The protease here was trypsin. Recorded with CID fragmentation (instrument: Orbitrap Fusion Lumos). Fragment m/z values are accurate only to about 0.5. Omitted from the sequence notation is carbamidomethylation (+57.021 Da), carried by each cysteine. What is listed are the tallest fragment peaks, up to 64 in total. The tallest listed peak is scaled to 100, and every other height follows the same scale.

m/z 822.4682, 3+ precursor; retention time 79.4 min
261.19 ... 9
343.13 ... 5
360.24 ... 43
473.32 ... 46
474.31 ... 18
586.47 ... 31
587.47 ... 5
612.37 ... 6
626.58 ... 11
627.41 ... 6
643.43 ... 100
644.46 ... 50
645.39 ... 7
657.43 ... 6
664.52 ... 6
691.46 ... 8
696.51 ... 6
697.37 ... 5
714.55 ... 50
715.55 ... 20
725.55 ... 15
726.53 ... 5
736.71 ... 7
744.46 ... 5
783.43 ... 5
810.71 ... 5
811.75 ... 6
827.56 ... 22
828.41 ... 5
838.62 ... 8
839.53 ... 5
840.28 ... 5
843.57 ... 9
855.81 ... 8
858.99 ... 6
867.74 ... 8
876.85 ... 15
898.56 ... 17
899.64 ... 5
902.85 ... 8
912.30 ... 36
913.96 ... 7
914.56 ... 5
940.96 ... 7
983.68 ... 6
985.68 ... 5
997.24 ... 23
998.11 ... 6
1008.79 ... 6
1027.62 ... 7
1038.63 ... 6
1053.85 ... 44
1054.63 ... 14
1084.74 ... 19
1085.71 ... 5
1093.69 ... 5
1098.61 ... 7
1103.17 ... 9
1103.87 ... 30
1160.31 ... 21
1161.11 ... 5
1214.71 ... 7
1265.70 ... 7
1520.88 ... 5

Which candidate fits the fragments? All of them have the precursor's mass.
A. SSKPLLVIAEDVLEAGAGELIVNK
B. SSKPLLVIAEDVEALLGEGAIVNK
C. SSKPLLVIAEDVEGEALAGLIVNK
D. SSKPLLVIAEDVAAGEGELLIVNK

C.

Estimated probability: 0.99
Peak annotations: y2 = 261.19, y3 = 360.24, y4 = 473.32, y4 iso1 = 474.31, y5 = 586.47, y5 iso1 = 587.47, y6 = 643.43, y6 iso1 = 644.46, b13²⁺ = 691.46, y7-H2O = 696.51, y7 = 714.55, y7 iso1 = 715.55, b7 = 725.55, b7 iso1 = 726.53, y8 = 827.56, y8 iso1 = 828.41, b8 = 838.62, b8 iso1 = 839.53, b17²⁺ = 876.85, y9 = 898.56, y9 iso1 = 899.64, b18²⁺ = 912.30, b20²⁺ = 997.24, y10 = 1027.62, b10 = 1038.63, b21²⁺ = 1053.85, y11 = 1084.74, y11 iso1 = 1085.71, b22²⁺ = 1103.17, b23²⁺ = 1160.31